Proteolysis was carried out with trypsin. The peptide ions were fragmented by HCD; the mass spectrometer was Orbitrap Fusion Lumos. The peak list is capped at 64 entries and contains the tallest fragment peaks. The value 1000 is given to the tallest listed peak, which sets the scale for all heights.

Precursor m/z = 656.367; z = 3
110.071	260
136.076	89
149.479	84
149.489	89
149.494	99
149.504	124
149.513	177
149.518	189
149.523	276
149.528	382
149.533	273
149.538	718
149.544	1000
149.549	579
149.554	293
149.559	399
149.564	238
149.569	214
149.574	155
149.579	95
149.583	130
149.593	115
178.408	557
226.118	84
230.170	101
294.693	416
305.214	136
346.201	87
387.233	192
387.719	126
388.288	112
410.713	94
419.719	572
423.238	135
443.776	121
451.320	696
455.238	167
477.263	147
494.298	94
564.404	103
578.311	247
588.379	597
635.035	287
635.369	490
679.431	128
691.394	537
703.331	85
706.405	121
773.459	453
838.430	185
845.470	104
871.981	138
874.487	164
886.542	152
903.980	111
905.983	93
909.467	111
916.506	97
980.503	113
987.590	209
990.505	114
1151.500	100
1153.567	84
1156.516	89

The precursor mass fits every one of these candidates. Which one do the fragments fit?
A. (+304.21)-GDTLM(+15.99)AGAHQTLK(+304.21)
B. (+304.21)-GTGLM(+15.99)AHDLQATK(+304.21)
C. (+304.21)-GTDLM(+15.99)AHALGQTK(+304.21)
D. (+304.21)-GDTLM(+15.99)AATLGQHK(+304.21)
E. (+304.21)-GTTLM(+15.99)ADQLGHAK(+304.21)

Which one? D, (+304.21)-GDTLM(+15.99)AATLGQHK(+304.21).

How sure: 99%
Peaks accounted for: 110.071 (H immonium), 294.693 (y2(2+)), 305.214 (whole tag), 387.233 (y4(2+)), 443.776 (y5(2+)), 451.320 (y1), 477.263 (b2), 494.298 (y6(2+)), 578.311 (b3), 588.379 (y2), 635.035 (parent-CH4SO(3+)), 635.369 (parent-CH4SO(3+) M+1), 691.394 (b4), 773.459 (y4), 838.430 (b5), 845.470 (b6-CH4SO), 886.542 (y5), 909.467 (b6), 916.506 (b7-CH4SO), 980.503 (b7), 987.590 (y6)